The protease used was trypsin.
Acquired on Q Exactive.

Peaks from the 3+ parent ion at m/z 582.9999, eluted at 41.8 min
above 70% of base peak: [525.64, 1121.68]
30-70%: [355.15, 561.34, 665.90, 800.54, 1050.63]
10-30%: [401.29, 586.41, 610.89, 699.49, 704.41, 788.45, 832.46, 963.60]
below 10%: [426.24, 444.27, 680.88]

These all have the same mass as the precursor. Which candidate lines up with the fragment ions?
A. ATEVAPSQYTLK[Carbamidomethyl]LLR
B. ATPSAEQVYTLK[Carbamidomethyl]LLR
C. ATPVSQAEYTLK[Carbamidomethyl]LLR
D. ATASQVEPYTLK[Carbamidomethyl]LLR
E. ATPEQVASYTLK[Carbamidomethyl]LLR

E, ATPEQVASYTLK[Carbamidomethyl]LLR. Matches among the b and y ions: 5 for A, 5 for B, 5 for C, 5 for D and 8 for E.

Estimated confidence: 90%
Annotated peaks: 401.29 y3; 525.64 y13^3; 561.34 y9^2; 586.41 y4; 665.90 y11-H2O^2; 699.49 y5; 800.54 y6; 963.60 y7; 1050.63 y8; 1121.68 y9